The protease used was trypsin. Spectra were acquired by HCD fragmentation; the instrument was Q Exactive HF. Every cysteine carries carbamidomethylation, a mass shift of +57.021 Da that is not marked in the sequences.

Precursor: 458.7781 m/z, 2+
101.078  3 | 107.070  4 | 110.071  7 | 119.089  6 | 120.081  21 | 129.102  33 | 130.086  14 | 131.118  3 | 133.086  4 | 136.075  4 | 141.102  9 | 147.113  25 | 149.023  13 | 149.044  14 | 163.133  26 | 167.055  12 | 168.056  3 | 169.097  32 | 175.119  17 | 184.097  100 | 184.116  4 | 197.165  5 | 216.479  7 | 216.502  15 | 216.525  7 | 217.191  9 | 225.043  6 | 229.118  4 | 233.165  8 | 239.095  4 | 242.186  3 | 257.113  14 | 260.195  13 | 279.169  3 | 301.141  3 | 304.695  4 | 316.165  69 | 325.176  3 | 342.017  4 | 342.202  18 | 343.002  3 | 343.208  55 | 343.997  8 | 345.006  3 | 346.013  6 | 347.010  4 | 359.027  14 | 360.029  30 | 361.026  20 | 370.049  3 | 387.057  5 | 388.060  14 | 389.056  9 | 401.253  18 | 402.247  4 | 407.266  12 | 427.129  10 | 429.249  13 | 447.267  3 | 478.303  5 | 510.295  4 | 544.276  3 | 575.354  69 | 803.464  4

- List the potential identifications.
  LK(succ)PAFIK
Reliability: probable, 90%

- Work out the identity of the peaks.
  imm. F 120.08, y1-H2O 129.10, y1-NH3 130.09, y1 147.11, y2-H2O 242.19, y2 260.20, int. PAF 316.17, b2-NH3 325.18, b2 342.20, y3 407.27, int. PAFI 429.25, y4 478.30, b4 510.30, int. K(succ)PAF 544.28, y5 575.35, y6 803.46

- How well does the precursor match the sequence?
  Computed m/z 458.7788, giving -1.4 ppm error.

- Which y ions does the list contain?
  y1, y2, y3, y4, y5 and y6.